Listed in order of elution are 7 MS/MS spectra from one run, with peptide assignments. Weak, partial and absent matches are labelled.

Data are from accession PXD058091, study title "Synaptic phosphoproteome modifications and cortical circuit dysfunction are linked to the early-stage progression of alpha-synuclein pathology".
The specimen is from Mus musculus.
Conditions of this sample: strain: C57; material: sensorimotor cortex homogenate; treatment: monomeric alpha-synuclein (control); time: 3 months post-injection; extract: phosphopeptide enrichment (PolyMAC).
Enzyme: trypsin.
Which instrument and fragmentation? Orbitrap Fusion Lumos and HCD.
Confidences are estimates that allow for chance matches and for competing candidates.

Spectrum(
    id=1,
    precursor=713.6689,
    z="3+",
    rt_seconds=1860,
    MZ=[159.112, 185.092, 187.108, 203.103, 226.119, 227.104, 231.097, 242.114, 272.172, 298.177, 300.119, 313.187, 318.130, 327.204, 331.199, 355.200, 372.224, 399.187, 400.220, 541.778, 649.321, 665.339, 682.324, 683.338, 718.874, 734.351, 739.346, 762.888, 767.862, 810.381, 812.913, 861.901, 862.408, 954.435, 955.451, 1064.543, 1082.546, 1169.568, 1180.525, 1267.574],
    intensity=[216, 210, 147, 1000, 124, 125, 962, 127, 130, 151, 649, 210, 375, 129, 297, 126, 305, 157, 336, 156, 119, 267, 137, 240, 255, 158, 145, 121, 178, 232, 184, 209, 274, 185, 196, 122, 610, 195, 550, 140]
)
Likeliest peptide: TESVTSGPLSPEGSPSKS(+79.97)PSK
Assignment confidence: 0.85
Alternative assignments: TESVTSGPLSPEGSPSKSPS(+79.97)K (confidence 0.10)
The peaks do not settle the modification site.
Matched intensity: 80%
Peak labels, assuming the first: {"159.112": "SV-CO internal", "185.092": "SP internal", "187.108": "SV internal", "203.103": "a2", "227.104": "PE internal", "231.097": "b2", "242.114": "SGP internal", "298.177": "PLS internal", "300.119": "b3-H2O", "313.187": "y3-H2O", "318.130": "b3", "331.199": "y3", "355.200": "SGPL internal", "399.187": "b4-H2O", "400.220": "y4-H3PO4", "541.778": "y11-H3PO4++", "718.874": "y15-H3PO4++", "739.346": "y14++", "767.862": "y15++", "810.381": "y7", "812.913": "y17-H3PO4++", "861.901": "y17++", "862.408": "y17++ 13C", "954.435": "y9", "1082.546": "y11-H3PO4", "1169.568": "y12-H3PO4", "1180.525": "y11", "1267.574": "y12"}

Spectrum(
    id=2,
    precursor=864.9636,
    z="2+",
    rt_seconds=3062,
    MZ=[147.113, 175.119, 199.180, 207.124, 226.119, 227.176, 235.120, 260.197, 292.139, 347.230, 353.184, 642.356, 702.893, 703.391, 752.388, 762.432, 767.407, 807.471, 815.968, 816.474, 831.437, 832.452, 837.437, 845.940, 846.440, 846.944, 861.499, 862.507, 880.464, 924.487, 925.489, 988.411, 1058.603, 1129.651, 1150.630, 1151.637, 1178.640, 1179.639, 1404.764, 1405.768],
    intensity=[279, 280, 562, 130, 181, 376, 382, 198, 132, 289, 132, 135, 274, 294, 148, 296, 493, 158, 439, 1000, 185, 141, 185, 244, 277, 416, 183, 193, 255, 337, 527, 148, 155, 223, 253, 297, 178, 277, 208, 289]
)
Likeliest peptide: ILSSTAS(+79.97)KVSSAGLSLK
Assignment confidence: 0.95
Alternative assignments: none
Matched intensity: 38%
Peak labels: {"147.113": "y1", "199.180": "a2", "227.176": "b2", "260.197": "y2", "347.230": "y3", "642.356": "b7-H3PO4", "702.893": "y15-H3PO4++", "703.391": "y15-H3PO4++ 13C", "762.432": "y8", "815.968": "precursor-H3PO4++", "861.499": "y9", "862.507": "y9 13C", "1129.651": "y12-H3PO4", "1404.764": "y15-H3PO4", "1405.768": "y15-H3PO4 13C"}

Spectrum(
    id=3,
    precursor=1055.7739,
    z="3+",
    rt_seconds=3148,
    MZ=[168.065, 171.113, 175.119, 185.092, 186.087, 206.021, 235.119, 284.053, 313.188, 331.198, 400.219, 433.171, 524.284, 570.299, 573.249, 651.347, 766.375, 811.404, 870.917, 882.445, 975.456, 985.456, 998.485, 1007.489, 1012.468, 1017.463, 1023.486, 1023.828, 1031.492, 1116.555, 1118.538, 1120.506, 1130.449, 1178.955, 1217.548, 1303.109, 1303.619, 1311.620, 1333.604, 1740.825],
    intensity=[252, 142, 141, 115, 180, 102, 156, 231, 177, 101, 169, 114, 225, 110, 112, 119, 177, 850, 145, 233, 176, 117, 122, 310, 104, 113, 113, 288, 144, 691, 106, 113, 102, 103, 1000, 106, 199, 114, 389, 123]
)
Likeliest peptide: GLKEGINPGYDDYADS(+79.97)DEDQHDAYLER
Assignment confidence: 0.30
Alternative assignments: GLKEGINPGY(+79.97)DDYADSDEDQHDAYLER (confidence 0.15); GLKEGINPGYDDY(+79.97)ADSDEDQHDAYLER (confidence 0.15)
The peaks do not settle the modification site.
Peak labels, assuming the first: {"171.113": "b2", "175.119": "y1", "400.219": "y3-NH3", "651.347": "y5", "766.375": "y6", "1031.492": "y8"}

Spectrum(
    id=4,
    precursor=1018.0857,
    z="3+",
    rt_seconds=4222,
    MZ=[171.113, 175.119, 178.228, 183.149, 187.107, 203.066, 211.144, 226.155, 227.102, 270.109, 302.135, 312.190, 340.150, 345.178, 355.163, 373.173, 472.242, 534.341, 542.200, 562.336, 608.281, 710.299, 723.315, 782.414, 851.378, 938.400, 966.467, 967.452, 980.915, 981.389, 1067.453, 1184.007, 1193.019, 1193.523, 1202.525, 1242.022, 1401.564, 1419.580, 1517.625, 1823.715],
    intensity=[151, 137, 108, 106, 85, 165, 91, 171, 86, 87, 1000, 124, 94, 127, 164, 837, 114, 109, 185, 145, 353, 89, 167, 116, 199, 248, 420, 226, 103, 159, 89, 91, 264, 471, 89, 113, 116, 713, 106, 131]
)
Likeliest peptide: SDVAVPLT(+79.97)LHGYSDPGS(+79.97)EESGADC(+57.02)SVSR
Assignment confidence: 0.40
Alternative assignments: SDVAVPLTLHGYS(+79.97)DPGS(+79.97)EESGADC(+57.02)SVSR (confidence 0.35); SDVAVPLTLHGY(+79.97)SDPGS(+79.97)EESGADC(+57.02)SVSR (confidence 0.10)
The peaks do not settle the modification site.
Peak labels, assuming the first: {"171.113": "VA internal", "175.119": "y1", "183.149": "PL-CO internal", "187.107": "SV internal", "203.066": "b2", "211.144": "PL internal", "270.109": "DPG internal", "302.135": "b3", "345.178": "a4", "355.163": "b4-H2O", "373.173": "b4", "472.242": "b5", "608.281": "y5", "710.299": "y14-H3PO4++", "723.315": "y6", "851.378": "y8", "938.400": "y9", "1067.453": "y10", "1242.022": "y23-H3PO4++", "1419.580": "y14-H3PO4"}

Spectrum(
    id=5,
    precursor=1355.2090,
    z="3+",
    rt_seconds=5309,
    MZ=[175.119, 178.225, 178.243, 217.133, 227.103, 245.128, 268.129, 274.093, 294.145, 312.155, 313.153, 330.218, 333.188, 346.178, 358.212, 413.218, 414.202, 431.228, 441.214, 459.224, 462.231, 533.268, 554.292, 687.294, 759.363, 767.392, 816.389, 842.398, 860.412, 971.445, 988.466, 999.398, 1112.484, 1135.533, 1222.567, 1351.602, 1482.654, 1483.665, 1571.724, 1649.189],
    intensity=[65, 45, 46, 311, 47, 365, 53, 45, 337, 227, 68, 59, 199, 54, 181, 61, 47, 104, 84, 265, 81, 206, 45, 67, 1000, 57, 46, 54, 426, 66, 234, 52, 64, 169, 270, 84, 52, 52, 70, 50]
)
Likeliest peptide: (+42.01)-ATPFLPS(+79.97)GATTGDS(+79.97)GGELSSGDDSGDMESFQTPEAEGTR
Assignment confidence: 0.10
Alternative assignments: (+42.01)-ATPFLPS(+79.97)GATTGDSGGELSSGDDS(+79.97)GDMESFQTPEAEGTR (confidence 0.05); (+42.01)-ATPFLPS(+79.97)GAT(+79.97)TGDSGGELSSGDDSGDMESFQTPEAEGTR (confidence 0.05); (+42.01)-ATPFLPS(+79.97)GATT(+79.97)GDSGGELSSGDDSGDMESFQTPEAEGTR (confidence 0.05)
The peaks do not settle the modification site.
Peak labels, assuming the first: {"175.119": "y1", "217.133": "PF-CO internal", "227.103": "PE internal", "245.128": "PF internal", "294.145": "b3-H2O", "312.155": "b3", "333.188": "y3", "346.178": "TPF internal", "358.212": "PFL internal", "431.228": "a4", "441.214": "b4-H2O", "459.224": "b4", "462.231": "y4", "533.268": "y5", "554.292": "b5-H2O", "759.363": "y7", "842.398": "y8-H2O", "860.412": "y8", "971.445": "y9-NH3", "988.466": "y9", "1135.533": "y10", "1222.567": "y11", "1351.602": "y12", "1482.654": "y13", "1483.665": "y13 13C"}

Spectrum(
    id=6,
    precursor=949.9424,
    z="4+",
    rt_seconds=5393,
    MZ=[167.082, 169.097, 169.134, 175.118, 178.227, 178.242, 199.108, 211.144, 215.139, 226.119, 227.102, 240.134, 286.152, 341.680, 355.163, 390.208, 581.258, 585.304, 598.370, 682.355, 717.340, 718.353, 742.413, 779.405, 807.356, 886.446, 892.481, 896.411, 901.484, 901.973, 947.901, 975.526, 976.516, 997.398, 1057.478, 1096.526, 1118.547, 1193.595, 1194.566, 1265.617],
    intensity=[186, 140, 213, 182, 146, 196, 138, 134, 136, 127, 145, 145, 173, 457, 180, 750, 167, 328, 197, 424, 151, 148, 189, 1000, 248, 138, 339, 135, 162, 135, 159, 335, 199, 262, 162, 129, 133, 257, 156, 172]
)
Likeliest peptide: RESKEQQEDS(+79.97)SATSFSDLPLYLDDPVPPPSPER
Assignment confidence: 0.20
Alternative assignments: RESKEQQEDSS(+79.97)ATSFSDLPLYLDDPVPPPSPER (confidence 0.20); RESKEQQEDSSATS(+79.97)FSDLPLYLDDPVPPPSPER (confidence 0.15); RESKEQQEDSSATSFS(+79.97)DLPLYLDDPVPPPSPER (confidence 0.10)
The peaks do not settle the modification site.
Peak labels, assuming the first: {"175.118": "y1", "199.108": "PE-CO internal", "211.144": "LP internal", "227.102": "PE internal", "286.152": "b2", "341.680": "y6++", "390.208": "y7++", "585.304": "y5", "682.355": "y6", "779.405": "y7", "886.446": "b7", "947.901": "b17-H3PO4++", "975.526": "y9"}

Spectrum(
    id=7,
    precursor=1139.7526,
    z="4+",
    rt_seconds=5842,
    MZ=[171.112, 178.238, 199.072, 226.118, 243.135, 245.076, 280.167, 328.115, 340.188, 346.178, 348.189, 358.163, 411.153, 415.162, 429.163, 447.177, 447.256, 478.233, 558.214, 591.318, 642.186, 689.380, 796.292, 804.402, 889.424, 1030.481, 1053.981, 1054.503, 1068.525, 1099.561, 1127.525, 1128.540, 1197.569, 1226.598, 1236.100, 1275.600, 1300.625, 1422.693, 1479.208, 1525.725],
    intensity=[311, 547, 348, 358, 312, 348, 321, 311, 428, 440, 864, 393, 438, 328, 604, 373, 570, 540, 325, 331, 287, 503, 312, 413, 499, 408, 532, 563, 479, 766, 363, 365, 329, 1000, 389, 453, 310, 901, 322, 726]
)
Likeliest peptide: ESETFSDSS(+79.97)PIEIIDEFPTFVSAKDDS(+79.97)PKEYTDLEVSNK
Assignment confidence: 0.50
Alternative assignments: ESETFSDSS(+79.97)PIEIIDEFPTFVS(+79.97)AKDDSPKEYTDLEVSNK (confidence 0.15); ESETFSDS(+79.97)SPIEIIDEFPTFVSAKDDS(+79.97)PKEYTDLEVSNK (confidence 0.10); ESETFSDSS(+79.97)PIEIIDEFPT(+79.97)FVSAKDDSPKEYTDLEVSNK (confidence 0.05)
The peaks do not settle the modification site.
Peak labels, assuming the first: {"199.072": "b2-H2O", "243.135": "IE internal", "245.076": "DE internal", "328.115": "b3-H2O", "340.188": "PIE internal", "346.178": "FPT internal", "348.189": "y3", "358.163": "IDE internal", "429.163": "b4-H2O", "447.177": "b4", "447.256": "y4", "689.380": "y6", "796.292": "b7", "804.402": "y7", "1068.525": "y9", "1127.525": "y20-H3PO4++", "1197.569": "y10", "1226.598": "y22-H3PO4++", "1275.600": "y22++", "1422.693": "y12"}